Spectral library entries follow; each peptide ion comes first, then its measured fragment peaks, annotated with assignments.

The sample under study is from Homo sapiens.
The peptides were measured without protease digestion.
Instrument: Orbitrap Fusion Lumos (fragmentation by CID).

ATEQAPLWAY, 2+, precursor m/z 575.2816
  178.254|71
  178.264|103
  180.101|111
  182.081|102 = y_1
  221.091|72
  253.117|120 = y_2
  261.126|73
  329.116|195
  400.196|72
  408.290|130
  430.192|73 = b_4
  439.197|124 = y_3
  442.200|131
  461.703|142
  483.218|94 = b_5-H2O
  485.245|42
  501.230|780 = b_5
  510.241|41
  513.237|299
  523.213|95
  557.199|49
  557.275|182
  557.764|46
  626.387|75
  636.286|393
  649.334|1000 = y_5
  707.325|135
  711.364|167 = b_7
  720.370|113 = y_6
  775.350|111
  820.407|328
  888.436|272
  897.445|338 = b_8
  922.401|405
  928.511|39
  929.461|169
  967.437|141
  968.482|282 = b_9
  969.474|98
  1019.489|63
Match confidence: 0.99